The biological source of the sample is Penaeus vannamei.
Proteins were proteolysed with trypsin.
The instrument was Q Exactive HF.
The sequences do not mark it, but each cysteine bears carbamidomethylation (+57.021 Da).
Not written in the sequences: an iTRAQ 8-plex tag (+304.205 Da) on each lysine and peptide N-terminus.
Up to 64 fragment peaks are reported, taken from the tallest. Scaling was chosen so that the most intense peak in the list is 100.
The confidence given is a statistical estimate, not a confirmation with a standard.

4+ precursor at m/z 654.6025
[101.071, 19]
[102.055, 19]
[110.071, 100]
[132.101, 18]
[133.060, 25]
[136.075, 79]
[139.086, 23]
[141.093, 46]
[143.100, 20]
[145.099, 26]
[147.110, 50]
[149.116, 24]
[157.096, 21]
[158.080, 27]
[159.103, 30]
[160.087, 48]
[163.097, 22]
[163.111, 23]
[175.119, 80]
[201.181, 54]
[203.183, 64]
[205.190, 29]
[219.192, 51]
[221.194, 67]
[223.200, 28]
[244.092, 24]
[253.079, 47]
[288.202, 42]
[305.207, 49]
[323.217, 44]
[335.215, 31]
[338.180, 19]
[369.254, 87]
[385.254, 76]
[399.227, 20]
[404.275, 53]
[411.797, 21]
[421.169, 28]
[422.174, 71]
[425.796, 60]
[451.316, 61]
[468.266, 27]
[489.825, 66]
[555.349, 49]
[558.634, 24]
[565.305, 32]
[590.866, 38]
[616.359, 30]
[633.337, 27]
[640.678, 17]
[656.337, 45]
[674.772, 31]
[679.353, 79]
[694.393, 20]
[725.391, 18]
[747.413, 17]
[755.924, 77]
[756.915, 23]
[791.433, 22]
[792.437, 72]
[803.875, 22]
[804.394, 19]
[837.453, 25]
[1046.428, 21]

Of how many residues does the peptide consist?
Its length is 17 residues.

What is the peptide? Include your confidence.
KLQMAQSDANQINNLYR
Confidence: 90%

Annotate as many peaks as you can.
mz,ion
369.254,b1++
175.119,y1
679.353,y5
136.075,imm(Y)
755.924,b8++
792.437,y6
489.825,b3++
425.796,b2++
555.349,b4++
590.866,b5++
565.305,y4
791.433,b9++
101.071,imm(Q)
338.180,y2
747.413,b8-NH3++

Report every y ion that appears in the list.
y1, y2, y4, y5 and y6.